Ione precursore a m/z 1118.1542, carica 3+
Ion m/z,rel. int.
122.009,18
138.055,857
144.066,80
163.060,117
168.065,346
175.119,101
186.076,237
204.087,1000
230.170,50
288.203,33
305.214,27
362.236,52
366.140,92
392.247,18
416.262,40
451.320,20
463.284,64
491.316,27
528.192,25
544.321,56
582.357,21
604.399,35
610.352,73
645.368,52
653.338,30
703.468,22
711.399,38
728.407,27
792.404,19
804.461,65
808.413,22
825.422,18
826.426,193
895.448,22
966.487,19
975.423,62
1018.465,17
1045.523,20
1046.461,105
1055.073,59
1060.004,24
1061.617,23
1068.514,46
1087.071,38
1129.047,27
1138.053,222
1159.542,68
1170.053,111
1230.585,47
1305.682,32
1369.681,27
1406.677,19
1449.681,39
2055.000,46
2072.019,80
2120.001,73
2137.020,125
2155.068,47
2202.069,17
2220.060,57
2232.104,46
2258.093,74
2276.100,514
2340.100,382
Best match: [+304.2071]-GTFTDC[+45.9877]ALAN[+1216.4229]M[+15.9949]TQQIR
Confidence in the match: probable
Protein's organism: Mus musculus
Observed mass: 3351.441 Da
Peaks accounted for: ox HexNAc (204.087), ox HexNAc fragment (138.055), ox HexNAc-2H2O (168.065), ox HexNAc-H2O (186.076), b5 (826.426), Y1²⁺ (1170.053), b7 (1046.461), y1 (175.119), ox HexHexNAc (366.140), ox HexNAc fragment (144.066), b3 (610.352), b8 (1159.542), b2 (463.284), b6 (975.423), y4 (544.321), b1 (362.236), y5 (645.368), b9 (1230.585), Y0²⁺ (1068.514), y3 (416.262), b4 (711.399), y2 (288.203), intact tag (305.214), y6-CH4SO (728.407), ox Hex2HexNAc (528.192), b5-H2O (808.413), a3 (582.357), y6 (792.404), a7 (1018.465)

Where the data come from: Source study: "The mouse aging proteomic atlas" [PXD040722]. The sample material stems from Mus musculus. Sample conditions: strain: C57BL/6J; genotype: wild type; mixed in run: ages 6, 15, 24 and 30 months. The peptides come from proteins digested with trypsin. Spectrometer: Orbitrap Fusion Lumos.